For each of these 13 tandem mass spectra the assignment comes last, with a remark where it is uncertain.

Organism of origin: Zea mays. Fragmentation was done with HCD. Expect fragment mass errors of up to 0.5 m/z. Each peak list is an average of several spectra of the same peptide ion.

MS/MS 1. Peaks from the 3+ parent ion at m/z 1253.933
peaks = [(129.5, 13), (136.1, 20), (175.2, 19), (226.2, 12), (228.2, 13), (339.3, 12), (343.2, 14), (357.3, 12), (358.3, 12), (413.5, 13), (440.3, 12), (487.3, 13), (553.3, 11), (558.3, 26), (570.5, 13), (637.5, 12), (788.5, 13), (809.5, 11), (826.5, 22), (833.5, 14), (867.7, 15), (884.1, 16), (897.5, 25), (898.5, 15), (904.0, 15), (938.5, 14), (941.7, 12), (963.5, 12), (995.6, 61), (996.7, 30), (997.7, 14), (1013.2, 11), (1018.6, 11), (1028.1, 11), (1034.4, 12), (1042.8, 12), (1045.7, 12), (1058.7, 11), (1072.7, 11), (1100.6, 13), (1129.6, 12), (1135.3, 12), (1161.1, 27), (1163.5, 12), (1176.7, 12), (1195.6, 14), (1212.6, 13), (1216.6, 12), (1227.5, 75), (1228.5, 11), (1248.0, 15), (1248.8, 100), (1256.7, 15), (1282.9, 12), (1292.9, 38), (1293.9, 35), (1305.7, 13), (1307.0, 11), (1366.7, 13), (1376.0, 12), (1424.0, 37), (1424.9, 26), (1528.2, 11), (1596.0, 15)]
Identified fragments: 175.2 -> y1, 995.6 -> y9, 1195.6 -> y11, 1292.9 -> y12, 1596.0 -> y15, 1528.2 -> y27²⁺, 228.2 -> b2, 637.5 -> b11²⁺, 558.3 -> b5-NH3, 897.5 -> b8-NH3, 357.3 -> y3-H2O or b3-H2O, 487.3 -> b4-NH3 or y4-NH3, 1129.6 -> y30³⁺ or b30³⁺, 1424.0 -> y25²⁺ or y13, 136.1 -> immonium Y, 996.7 -> y9 isotope, 1293.9 -> y12 isotope
Proposed peptide: QVM(+15.99)EAMHAPVYFETYDVHGDMPTVPPAIIESIR
P(correct): 80%
Not ruled out: QVMEAM(+15.99)HAPVYFETYDVHGDMPTVPPAIIESIR [10%]
The fragments leave the site open.

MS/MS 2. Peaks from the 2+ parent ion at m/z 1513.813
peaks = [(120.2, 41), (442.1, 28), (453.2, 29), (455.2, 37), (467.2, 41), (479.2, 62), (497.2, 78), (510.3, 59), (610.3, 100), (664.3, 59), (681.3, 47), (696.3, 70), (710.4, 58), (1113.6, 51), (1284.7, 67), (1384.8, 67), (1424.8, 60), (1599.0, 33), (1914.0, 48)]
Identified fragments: 1384.8 -> y13, 1599.0 -> y15, 1914.0 -> y18, 1113.6 -> b11, 497.2 -> b6-NH3, 610.3 -> b7-NH3, 696.3 -> b8-H2O, 120.2 -> immonium F
Proposed peptide: QVAASGISVWNPAFDVTPANLITAIITEK
P(correct): 60%

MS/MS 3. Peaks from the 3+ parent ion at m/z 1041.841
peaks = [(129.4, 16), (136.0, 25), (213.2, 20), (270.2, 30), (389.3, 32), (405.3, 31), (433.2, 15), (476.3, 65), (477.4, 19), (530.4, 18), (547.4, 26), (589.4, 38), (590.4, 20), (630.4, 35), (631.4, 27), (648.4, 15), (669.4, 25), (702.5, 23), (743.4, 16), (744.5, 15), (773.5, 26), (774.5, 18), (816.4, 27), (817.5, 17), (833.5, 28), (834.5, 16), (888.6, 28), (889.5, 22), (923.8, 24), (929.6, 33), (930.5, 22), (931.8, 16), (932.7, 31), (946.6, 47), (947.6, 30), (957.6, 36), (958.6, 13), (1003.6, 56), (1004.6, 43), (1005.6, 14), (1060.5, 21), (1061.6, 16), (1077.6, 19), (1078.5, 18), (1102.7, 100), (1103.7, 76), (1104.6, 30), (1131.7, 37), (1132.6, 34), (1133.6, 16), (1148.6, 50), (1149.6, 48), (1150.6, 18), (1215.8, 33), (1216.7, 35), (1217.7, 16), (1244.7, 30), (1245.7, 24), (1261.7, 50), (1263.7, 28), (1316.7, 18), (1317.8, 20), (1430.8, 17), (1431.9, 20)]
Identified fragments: 389.3 -> y4, 476.3 -> y5, 589.4 -> y6, 702.5 -> y7, 773.5 -> y8, 888.6 -> y9, 1003.6 -> y10, 1102.7 -> y11, 1215.8 -> y12, 1316.7 -> y13, 1430.8 -> y14, 833.5 -> b7, 946.6 -> b8, 1077.6 -> b9, 1148.6 -> b10, 1261.7 -> b11, 669.4 -> b6-NH3, 816.4 -> b7-NH3, 929.6 -> b8-NH3, 1060.5 -> b9-NH3, 1244.7 -> b11-NH3, 136.0 -> immonium Y, 477.4 -> y5 isotope, 817.5 -> b7-NH3 isotope, 834.5 -> b7 isotope, 930.5 -> b8-NH3 isotope, 947.6 -> b8 isotope, 1004.6 -> y10 isotope, 1061.6 -> b9-NH3 isotope, 1103.7 -> y11 isotope, 1245.7 -> b11-NH3 isotope
Proposed peptide: QAYAHDFIMALPDGYNTIVDDALLSGGQK
P(correct): 99%

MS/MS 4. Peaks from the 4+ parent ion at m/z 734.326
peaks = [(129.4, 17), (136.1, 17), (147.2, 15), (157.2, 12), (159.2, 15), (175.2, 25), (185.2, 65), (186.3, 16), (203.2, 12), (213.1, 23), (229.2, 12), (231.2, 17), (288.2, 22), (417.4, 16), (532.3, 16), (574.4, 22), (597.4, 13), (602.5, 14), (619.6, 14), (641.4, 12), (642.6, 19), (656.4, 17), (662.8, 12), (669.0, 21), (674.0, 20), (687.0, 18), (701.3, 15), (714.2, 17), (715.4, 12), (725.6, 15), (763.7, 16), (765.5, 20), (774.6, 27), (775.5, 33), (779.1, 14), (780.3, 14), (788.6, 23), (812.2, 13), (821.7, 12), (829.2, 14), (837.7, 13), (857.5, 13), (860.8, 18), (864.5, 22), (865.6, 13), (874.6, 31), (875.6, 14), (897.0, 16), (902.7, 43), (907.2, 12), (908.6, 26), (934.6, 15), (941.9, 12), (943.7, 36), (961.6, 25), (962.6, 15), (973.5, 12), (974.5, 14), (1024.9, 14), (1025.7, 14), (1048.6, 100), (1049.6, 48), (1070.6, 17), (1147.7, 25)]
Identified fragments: 175.2 -> y1, 288.2 -> y2, 417.4 -> y3, 532.3 -> y4, 775.5 -> y6, 874.6 -> y7, 961.6 -> y8, 1048.6 -> y9, 1147.7 -> y10, 574.4 -> y10²⁺, 943.7 -> y16²⁺, 157.2 -> y1-H2O, 857.5 -> y7-NH3, 185.2 -> a2, 136.1 -> immonium Y, 159.2 -> immonium W, 875.6 -> y7 isotope, 962.6 -> y8 isotope
Proposed peptide: LVEEDNWYHFDDSHVSSVNEDEIR
P(correct): 99%

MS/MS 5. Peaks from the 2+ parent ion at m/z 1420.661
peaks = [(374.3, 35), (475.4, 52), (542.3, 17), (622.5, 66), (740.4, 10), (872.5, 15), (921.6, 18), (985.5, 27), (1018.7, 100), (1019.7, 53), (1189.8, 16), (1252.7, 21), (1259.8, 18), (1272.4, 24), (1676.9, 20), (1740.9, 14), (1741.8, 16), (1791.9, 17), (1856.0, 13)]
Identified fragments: 374.3 -> y4, 475.4 -> y5, 622.5 -> y6, 921.6 -> y9, 1018.7 -> y10, 1252.7 -> y12, 1740.9 -> y17, 1856.0 -> y18, 1272.4 -> y25²⁺, 542.3 -> b5, 985.5 -> b10, 1019.7 -> y10 isotope, 1741.8 -> y17 isotope
Proposed peptide: LPSPM(+15.99)GESAVDC(+57.02)GSLASM(+15.99)PDIAFTIGGK
P(correct): 90%

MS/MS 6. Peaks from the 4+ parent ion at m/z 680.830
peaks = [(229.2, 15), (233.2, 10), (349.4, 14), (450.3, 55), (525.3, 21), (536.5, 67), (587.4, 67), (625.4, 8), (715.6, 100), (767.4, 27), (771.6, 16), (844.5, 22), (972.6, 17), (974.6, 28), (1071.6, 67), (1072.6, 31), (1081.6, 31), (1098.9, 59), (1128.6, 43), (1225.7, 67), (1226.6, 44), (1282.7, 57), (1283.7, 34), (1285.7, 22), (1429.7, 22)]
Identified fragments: 450.3 -> y4, 587.4 -> y5, 974.6 -> y8, 1071.6 -> y9, 536.5 -> y9²⁺, 1128.6 -> y10, 1225.7 -> y11, 1282.7 -> y12, 1429.7 -> y13, 715.6 -> y13²⁺, 1098.9 -> y19²⁺, 525.3 -> b6, 229.2 -> y2-NH3, 349.4 -> y6-H2O²⁺, 972.6 -> y17-H2O²⁺, 1072.6 -> y9 isotope, 1226.6 -> y11 isotope, 1283.7 -> y12 isotope
Proposed peptide: PISGGIPHC(+57.02)FPQFGPGPMQQHGFAR
P(correct): 90%

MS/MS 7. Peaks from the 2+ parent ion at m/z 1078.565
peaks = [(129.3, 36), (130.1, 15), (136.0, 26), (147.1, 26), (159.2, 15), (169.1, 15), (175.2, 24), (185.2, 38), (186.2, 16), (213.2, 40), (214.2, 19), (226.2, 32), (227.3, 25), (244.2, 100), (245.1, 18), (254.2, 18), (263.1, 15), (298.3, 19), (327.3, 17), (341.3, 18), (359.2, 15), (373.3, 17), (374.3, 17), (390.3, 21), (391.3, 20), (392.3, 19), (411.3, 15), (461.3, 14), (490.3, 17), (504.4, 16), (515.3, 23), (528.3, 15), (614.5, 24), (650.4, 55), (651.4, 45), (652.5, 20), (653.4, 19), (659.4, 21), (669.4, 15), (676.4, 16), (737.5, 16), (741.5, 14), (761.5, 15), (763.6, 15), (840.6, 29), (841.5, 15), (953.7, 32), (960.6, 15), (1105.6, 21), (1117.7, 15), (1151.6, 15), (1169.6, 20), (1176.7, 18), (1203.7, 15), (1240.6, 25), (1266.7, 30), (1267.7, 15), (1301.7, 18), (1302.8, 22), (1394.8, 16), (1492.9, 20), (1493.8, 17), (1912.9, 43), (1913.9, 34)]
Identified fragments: 147.1 -> y1, 359.2 -> y3, 1203.7 -> y11, 515.3 -> b4, 741.5 -> b6, 840.6 -> b7, 953.7 -> b8, 1151.6 -> b10, 1266.7 -> b11, 669.4 -> b12²⁺, 761.5 -> b14²⁺, 1912.9 -> b17, 226.2 -> y2-H2O, 341.3 -> y3-H2O, 254.2 -> b2-H2O, 129.3 -> a1, 244.2 -> y2 or a2, 841.5 -> b7 isotope, 1267.7 -> b11 isotope, 1913.9 -> b17 isotope
Proposed peptide: RDQDLLVLPTDAALFEDPK
P(correct): 99%

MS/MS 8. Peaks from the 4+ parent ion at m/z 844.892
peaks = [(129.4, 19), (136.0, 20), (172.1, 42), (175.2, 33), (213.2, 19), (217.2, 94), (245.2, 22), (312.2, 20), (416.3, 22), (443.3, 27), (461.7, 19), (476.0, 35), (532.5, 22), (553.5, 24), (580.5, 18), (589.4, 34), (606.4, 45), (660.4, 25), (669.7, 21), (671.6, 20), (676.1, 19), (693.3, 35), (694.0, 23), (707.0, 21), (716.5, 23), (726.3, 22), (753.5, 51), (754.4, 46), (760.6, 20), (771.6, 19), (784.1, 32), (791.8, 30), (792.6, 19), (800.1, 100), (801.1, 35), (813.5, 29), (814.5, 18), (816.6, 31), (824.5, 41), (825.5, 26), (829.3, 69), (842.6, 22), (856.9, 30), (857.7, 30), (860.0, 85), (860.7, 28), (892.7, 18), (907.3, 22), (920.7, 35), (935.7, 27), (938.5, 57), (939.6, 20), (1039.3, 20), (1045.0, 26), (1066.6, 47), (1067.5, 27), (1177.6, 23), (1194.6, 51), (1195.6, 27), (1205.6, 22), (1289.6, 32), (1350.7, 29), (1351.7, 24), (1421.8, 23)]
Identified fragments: 175.2 -> y1, 312.2 -> y2, 443.3 -> y3, 606.4 -> y4, 753.5 -> y5, 824.5 -> y6, 938.5 -> y7, 1066.6 -> y8, 1194.6 -> y9, 1350.7 -> y11, 676.1 -> y11²⁺, 1421.8 -> y12, 1045.0 -> y28³⁺, 245.2 -> b2, 829.3 -> b15²⁺, 589.4 -> y4-NH3, 1177.6 -> y9-NH3, 217.2 -> a2, 136.0 -> immonium Y, 825.5 -> y6 isotope, 939.6 -> y7 isotope, 1067.5 -> y8 isotope, 1195.6 -> y9 isotope, 1351.7 -> y11 isotope
Proposed peptide: MLPDGGADDEERWLAEGIAGVQQNAFYMHR
P(correct): 99%

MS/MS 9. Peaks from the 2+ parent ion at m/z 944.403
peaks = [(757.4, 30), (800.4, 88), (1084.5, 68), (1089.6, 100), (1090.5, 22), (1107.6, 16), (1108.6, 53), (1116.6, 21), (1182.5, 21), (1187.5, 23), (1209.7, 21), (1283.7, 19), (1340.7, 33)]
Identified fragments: 757.4 -> y8, 1182.5 -> y12, 1084.5 -> y12-H3PO4, 1283.7 -> y15-H3PO4, 1340.7 -> y16-H3PO4
Proposed peptide: NTSFGGAASNS(+79.97)GPVSNAGGR
P(correct): 40%
Not ruled out: NTSFGGAAS(+79.97)NSGPVSNAGGR [10%]; NTSFGGAASNSGPVS(+79.97)NAGGR [5%]
The fragments leave the site open.

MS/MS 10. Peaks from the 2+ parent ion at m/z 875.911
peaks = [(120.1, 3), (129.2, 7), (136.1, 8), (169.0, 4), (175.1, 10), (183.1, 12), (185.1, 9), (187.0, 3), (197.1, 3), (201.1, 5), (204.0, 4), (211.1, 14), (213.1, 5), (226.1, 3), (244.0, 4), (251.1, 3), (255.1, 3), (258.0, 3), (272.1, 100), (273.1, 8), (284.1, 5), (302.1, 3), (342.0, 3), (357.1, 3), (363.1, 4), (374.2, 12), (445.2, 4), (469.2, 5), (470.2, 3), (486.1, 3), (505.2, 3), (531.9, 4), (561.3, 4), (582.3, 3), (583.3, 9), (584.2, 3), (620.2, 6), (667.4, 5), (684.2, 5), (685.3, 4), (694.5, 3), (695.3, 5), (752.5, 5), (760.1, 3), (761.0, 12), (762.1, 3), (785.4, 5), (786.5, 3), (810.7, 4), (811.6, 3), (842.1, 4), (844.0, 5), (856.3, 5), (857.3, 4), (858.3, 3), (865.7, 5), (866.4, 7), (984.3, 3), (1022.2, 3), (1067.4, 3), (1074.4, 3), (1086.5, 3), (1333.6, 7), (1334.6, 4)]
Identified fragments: 175.1 -> y1, 272.1 -> y2, 486.1 -> y4, 583.3 -> y5, 684.2 -> y6, 785.4 -> y7, 856.3 -> y8, 211.1 -> b2, 374.2 -> b3, 505.2 -> b4, 620.2 -> b5, 1067.4 -> b9, 255.1 -> y2-NH3, 469.2 -> y4-NH3, 667.4 -> y6-NH3, 183.1 -> a2, 136.1 -> immonium Y, 584.2 -> y5 isotope, 786.5 -> y7 isotope
Proposed peptide: PLYMDM(+15.99)QATTPVDPR
P(correct): 99%

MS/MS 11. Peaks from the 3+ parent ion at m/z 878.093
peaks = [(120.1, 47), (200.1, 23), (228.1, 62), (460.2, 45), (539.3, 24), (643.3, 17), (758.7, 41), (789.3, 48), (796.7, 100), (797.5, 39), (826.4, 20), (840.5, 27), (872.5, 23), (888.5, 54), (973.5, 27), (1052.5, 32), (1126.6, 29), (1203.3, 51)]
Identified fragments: 460.2 -> y4, 888.5 -> y8, 1126.6 -> y10, 758.7 -> y13²⁺, 1052.5 -> y18²⁺, 1203.3 -> y21²⁺, 840.5 -> y22³⁺, 228.1 -> b2, 200.1 -> a2, 973.5 -> a9, 789.3 -> b7 or y7, 120.1 -> immonium F
Proposed peptide: LNPGM(+15.99)M(+15.99)LLVDFENHTVVDDEALK
P(correct): 90%

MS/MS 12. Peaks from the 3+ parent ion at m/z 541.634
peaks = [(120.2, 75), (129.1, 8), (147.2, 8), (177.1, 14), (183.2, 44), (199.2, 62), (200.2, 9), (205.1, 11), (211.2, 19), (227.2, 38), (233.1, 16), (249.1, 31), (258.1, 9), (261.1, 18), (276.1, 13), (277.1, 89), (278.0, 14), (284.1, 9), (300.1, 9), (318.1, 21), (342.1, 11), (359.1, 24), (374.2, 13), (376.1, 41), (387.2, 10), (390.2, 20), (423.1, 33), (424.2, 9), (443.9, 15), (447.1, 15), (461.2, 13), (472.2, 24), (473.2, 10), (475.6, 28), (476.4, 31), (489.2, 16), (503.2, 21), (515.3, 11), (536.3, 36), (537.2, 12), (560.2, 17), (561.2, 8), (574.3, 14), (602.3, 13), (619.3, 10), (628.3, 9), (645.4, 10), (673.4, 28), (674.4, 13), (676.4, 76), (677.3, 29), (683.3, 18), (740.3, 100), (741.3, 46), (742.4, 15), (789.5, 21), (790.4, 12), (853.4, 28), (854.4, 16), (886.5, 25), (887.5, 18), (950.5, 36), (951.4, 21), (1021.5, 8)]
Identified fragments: 147.2 -> y1, 276.1 -> y2, 423.1 -> y3, 536.3 -> y4, 683.3 -> y5, 342.1 -> y5²⁺, 740.3 -> y6, 853.4 -> y7, 950.5 -> y8, 1021.5 -> y9, 227.2 -> b2, 374.2 -> b3, 503.2 -> b4, 602.3 -> b5, 673.4 -> b6, 258.1 -> y2-H2O, 199.2 -> a2, 574.3 -> a5, 645.4 -> a6, 120.2 -> immonium F, 424.2 -> y3 isotope, 537.2 -> y4 isotope, 741.3 -> y6 isotope, 854.4 -> y7 isotope, 951.4 -> y8 isotope
Proposed peptide: LLFEVAPLGFLM(+15.99)EK
P(correct): 99%

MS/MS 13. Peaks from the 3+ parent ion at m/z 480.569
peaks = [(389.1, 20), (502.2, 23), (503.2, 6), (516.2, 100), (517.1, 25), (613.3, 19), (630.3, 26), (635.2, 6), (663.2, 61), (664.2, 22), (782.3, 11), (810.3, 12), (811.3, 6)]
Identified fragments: 389.1 -> y3, 502.2 -> y4, 630.3 -> y5, 516.2 -> b4, 663.2 -> b5, 810.3 -> b6, 613.3 -> y5-NH3, 635.2 -> a5, 782.3 -> a6, 503.2 -> y4 isotope, 517.1 -> b4 isotope, 664.2 -> b5 isotope, 811.3 -> b6 isotope
Proposed peptide: REDDFFQIDVR
P(correct): 99%